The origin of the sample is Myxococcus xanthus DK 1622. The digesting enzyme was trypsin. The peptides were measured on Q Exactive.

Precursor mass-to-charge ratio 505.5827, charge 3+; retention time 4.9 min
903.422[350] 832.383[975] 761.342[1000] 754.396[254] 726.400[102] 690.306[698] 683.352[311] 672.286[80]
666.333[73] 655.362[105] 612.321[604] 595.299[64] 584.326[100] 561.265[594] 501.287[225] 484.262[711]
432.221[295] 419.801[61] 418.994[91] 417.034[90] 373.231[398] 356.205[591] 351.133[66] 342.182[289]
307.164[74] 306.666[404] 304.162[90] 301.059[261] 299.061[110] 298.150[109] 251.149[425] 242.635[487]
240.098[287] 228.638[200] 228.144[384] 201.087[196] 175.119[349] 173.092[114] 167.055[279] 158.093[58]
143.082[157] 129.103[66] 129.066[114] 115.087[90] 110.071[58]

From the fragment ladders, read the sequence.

The precursor's neutral mass is 1513.726 Da, given m/z 505.5827 and charge 3+.

Series: y; read from: C-terminus; start: water plus a proton (19.018):
y1 175.119: +156.101 = R
y2 304.162: +129.043 = E
y3 432.221: +128.059 = Q
y4 561.265: +129.044 = E
y5 690.306: +129.041 = E
y6 761.342: +71.036 = A
y7 832.383: +71.041 = A
y8 903.422: +71.039 = A
Spacing between the final y ion and MH+: 611.31 = an open gap

b series, N-terminal end first, starting from the mass of a proton (1.007):
b2 228.144: +227.137 = perhaps A + R, or L/I + N, or Q + V (order unknown)
b3 356.205: +128.061 = Q
b4 484.262: +128.057 = Q
b5 612.321: +128.059 = Q
b6 683.352: +71.031 = A
b7 754.396: +71.044 = A

These singly charged ions give only part of the sequence: [gap 227.137]QQQAAAEEQER.

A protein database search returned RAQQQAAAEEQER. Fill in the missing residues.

The gap of 227.137 is RA, calculated 227.138.
The peptide's calculated mass is 1513.723 Da.

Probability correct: 99%
Interpreted peaks: 175.12 -> y1 | 304.16 -> y2 | 432.22 -> y3 | 561.27 -> y4 | 690.31 -> y5 | 761.34 -> y6 | 832.38 -> y7 | 903.42 -> y8 | 228.14 -> b2 | 356.21 -> b3 | 484.26 -> b4 | 242.64 -> b4++ | 612.32 -> b5 | 306.67 -> b5++ | 683.35 -> b6 | 342.18 -> b6++ | 754.40 -> b7 | 158.09 -> y1-NH3 | 595.30 -> b5-NH3 | 298.15 -> b5-NH3++ | 666.33 -> b6-NH3 | 584.33 -> a5 | 655.36 -> a6 | 726.40 -> a7 | 115.09 -> internal AA-CO | 143.08 -> internal AA | 173.09 -> internal AE-CO | 201.09 -> internal AE